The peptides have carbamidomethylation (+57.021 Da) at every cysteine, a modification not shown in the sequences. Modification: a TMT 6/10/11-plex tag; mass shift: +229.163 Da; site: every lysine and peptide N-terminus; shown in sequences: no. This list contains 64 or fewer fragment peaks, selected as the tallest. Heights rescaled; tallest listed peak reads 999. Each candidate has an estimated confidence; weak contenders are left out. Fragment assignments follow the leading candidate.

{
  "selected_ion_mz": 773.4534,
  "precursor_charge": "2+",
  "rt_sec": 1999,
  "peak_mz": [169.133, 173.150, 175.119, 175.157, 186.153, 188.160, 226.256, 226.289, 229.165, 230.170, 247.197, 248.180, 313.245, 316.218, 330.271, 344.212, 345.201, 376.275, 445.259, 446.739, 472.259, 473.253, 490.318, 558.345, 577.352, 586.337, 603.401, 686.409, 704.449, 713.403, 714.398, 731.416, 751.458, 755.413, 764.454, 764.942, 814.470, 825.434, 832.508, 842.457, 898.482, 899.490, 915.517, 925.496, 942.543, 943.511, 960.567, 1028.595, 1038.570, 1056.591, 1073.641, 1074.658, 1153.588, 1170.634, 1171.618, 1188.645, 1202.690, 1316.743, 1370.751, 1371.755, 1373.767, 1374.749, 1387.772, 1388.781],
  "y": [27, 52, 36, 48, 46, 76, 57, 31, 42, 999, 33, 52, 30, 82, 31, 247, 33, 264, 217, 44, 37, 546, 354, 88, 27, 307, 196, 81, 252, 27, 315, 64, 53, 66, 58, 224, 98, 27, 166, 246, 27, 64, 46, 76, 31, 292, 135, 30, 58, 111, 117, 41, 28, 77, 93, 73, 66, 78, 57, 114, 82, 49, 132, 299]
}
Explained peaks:
  376.275 y(1)
  490.318 y(2)
  603.401 y(3)
  704.449 y(4)
  832.508 y(5)
  960.567 y(6)
  1073.641 y(7)
  1202.690 y(8)
  344.212 b(1)
  473.253 b(2)
  586.337 b(3)
  714.398 b(4)
  842.457 b(5)
  943.511 b(6)
  1056.591 b(7)
  1170.634 b(8)
  825.434 b(5)-17
  925.496 b(6)-18
  1038.570 b(7)-18
  316.218 a(1)
  445.259 a(2)
  558.345 a(3)
  1028.595 a(7)
  764.454 p-18^2+
  764.942 p-17^2+
  230.170 intact tag
Ranked matches:
- NELQQTINK, 99%
Formula: C61[13C]8H118N16[15N]2O21
Calculated monoisotopic mass: 1544.8928 Da
Precursor error: -0.4 ppm
Explained intensity: 71%
Cleavages seen: 8 of 8
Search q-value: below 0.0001
From protein: Kinetochore protein NDC80 homolog (NDC80, O14777)
Protein's organism: Homo sapiens
Precursor neutral mass: 1544.892 Da
Order taken from the database: none

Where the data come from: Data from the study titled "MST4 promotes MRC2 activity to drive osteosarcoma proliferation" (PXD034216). Sample source (organism): Homo sapiens. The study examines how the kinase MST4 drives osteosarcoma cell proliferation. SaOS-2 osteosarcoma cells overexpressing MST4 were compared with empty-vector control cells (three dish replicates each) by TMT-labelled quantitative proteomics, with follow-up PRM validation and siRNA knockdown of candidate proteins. Sample conditions: strain: SaOS-2; material: osteosarcoma cells; tmt mix: MST4 overexpression and empty vector control, three replicates each. The proteins were cleaved with trypsin. Spectra were recorded on Orbitrap Fusion using HCD fragmentation.